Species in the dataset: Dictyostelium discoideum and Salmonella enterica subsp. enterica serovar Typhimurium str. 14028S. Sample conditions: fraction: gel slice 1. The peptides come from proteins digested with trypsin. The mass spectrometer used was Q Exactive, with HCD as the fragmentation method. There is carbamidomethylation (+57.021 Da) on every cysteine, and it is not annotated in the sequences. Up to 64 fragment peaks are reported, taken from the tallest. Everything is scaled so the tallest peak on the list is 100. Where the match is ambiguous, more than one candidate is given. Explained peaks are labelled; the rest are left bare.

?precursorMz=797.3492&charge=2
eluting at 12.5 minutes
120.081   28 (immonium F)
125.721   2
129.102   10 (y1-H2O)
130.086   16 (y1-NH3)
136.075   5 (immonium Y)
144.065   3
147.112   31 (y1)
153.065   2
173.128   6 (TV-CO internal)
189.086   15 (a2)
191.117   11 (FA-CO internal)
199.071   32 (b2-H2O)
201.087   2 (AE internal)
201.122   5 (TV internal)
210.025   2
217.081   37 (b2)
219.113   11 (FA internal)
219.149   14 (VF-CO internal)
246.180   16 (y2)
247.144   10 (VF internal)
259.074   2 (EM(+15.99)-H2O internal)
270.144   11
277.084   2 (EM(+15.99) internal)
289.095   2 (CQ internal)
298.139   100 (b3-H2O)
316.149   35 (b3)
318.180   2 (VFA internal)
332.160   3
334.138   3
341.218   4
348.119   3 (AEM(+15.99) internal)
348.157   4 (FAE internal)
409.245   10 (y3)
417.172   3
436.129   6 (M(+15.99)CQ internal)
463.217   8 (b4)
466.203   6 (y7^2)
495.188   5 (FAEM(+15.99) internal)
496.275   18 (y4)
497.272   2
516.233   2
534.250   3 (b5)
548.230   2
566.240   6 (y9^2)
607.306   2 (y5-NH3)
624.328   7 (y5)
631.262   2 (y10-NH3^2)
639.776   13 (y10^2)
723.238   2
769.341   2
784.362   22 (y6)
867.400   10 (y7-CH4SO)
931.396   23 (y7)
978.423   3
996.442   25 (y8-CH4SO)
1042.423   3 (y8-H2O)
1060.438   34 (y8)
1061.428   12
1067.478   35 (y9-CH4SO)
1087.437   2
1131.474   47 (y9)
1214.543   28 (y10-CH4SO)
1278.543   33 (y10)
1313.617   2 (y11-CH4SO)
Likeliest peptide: DTVFAEM(+15.99)CQSYVK
Assignment confidence: near certain, 99%
Formula: C68H104N16O24S2
Theoretical neutral mass: 1592.6851 Da
Precursor error: -0.8 ppm
Bond coverage: 11 of 12
Protein match: ATP synthase subunit alpha, mitochondrial (atp1, Q9XPJ9)
Residues: 507-519
Measured neutral mass: 1592.684 Da